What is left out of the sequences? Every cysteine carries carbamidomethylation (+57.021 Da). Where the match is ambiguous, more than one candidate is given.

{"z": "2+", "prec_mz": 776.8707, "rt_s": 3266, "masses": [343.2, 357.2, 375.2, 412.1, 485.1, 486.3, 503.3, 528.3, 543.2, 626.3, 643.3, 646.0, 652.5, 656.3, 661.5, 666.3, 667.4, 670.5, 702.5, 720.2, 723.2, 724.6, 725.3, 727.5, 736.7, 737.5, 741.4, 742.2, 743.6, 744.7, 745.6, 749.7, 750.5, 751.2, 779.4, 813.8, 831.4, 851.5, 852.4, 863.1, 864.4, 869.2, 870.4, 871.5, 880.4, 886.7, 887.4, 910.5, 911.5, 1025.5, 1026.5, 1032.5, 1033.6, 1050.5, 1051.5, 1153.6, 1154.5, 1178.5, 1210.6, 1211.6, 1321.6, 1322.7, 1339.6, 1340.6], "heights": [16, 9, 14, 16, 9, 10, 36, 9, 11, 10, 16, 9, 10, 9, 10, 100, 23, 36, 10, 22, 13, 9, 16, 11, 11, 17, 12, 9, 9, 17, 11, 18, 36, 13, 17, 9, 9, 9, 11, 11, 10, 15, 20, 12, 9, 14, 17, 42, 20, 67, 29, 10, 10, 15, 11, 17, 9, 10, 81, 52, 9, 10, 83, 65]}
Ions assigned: b3 343.2, y3-H2O 357.2, y3 375.2, y4-NH3 486.3, y4 503.3, b5 528.3, b6-NH3 626.3, b6 643.3, y5 666.3, y5 iso1 667.4, y11++ 670.5, y6 779.4, b8-NH3 870.4, b8-NH3 iso1 871.5, b8 887.4, y7 910.5, y7 iso1 911.5, y8 1025.5, y8 iso1 1026.5, b9-H2O 1032.5, b9 1050.5, b9 iso1 1051.5, y9 1153.6, y9 iso1 1154.5, b10 1178.5, y10 1210.6, y10 iso1 1211.6, y11 1339.6, y11 iso1 1340.6
Hits:
* NVEGQDMLYQS[Formyl]LK, probability 90%
PTMs: formylation on S11
Formula: C66H105N17O24S
Monoisotopic mass: 1551.7239 Da
Mass error: +1.9 ppm
Explained intensity: 66%

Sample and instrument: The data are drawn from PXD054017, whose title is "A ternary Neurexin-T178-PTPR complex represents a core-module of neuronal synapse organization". The study covers Mus musculus and Rattus norvegicus. Experimental condition: material: brain membrane fraction; genotype: NRX3 knockout; treatment: affinity purification with anti-NRX3; method: Orbitrap Elite, CID top10. The digestion used trypsin. Fragment ions were generated by CID. Fragment masses are of low resolution, good to about 0.5 m/z.